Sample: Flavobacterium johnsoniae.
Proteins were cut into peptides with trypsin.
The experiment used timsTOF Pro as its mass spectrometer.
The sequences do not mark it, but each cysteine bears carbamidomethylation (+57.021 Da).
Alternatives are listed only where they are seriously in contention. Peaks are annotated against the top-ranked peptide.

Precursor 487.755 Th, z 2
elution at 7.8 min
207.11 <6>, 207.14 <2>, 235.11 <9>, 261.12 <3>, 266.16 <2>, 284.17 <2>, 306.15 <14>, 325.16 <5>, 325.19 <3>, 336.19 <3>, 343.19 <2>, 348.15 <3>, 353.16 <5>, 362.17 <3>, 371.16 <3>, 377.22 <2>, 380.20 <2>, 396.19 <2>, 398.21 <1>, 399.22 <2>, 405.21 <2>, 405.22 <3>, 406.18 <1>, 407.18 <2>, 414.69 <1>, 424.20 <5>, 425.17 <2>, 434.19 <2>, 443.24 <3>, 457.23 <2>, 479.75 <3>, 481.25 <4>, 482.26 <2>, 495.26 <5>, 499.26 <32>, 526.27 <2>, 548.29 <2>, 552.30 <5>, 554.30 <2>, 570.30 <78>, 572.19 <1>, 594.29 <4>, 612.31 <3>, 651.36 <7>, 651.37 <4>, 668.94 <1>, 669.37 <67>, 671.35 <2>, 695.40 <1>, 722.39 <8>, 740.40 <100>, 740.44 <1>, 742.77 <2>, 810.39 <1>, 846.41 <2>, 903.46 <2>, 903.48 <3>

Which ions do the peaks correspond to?
284.17: y2 +HK; 398.21: y4 +GG; 499.26: y5 +T; 570.30: y6 +A; 669.37: y7 +V; 740.40: y8 +A; 903.46: y9 +Y; 235.11: b2 +AY; 306.15: b3 +A; 405.21: b4 +V; 266.16: y2-H2O; 481.25: y5-H2O; 552.30: y6-H2O; 651.36: y7-H2O; 722.39: y8-H2O; 443.24: y9-H2O++; 810.39: b9-H2O; 207.11: a2; 353.16: int(TGGH)

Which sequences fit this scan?
AYAVATGGHK
Confidence in the match: firm, 99%

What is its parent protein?
Ketol-acid reductoisomerase (NADP(+)) (ilvC, A5FFY3), residues 193 to 202.

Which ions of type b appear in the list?
b2, b3 and b4.